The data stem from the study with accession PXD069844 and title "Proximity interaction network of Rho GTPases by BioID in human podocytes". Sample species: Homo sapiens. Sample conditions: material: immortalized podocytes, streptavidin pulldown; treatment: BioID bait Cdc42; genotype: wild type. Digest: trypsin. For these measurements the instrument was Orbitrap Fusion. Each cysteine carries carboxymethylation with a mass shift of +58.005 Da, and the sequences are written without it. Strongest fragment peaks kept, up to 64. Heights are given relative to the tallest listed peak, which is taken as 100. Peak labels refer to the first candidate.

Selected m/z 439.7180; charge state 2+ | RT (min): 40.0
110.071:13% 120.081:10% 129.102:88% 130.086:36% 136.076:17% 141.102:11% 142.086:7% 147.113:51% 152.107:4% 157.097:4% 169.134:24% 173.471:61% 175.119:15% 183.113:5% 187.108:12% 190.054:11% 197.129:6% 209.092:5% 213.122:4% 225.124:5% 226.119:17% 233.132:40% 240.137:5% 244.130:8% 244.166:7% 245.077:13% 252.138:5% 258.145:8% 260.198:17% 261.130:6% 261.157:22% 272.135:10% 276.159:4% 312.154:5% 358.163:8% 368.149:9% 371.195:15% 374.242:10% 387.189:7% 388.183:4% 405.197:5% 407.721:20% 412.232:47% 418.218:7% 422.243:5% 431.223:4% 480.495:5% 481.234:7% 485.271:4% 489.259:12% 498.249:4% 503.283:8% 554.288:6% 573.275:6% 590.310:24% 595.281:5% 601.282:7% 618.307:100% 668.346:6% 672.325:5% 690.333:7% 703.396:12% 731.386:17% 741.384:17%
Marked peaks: 147.113 -> y(1), 261.157 -> y(2), 374.242 -> y(3), 503.283 -> y(4), 618.307 -> y(5), 731.386 -> y(6), 261.130 -> b(2), 129.102 -> y(1)-H2O, 130.086 -> y(1)-NH3, 244.130 -> y(2)-NH3, 485.271 -> y(4)-H2O, 601.282 -> y(5)-NH3, 197.129 -> b(2)-CH4SO, 312.154 -> b(3)-CH4SO, 233.132 -> a(2), 407.721 -> precursor-CH4SO++, 358.163 -> internal IDE
ID: M[Oxidation]IDELNK
Posterior probability: 0.99
Next best: none
Modifications: oxidation on M1
Formula: C36H63N9O14S
Calculated mass: 877.4215 Da
Precursor mass error: -0.1 ppm
Share of listed intensity explained: 46%
Bonds covered: 6 of 6
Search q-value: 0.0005
Residues whose order the peaks leave open: none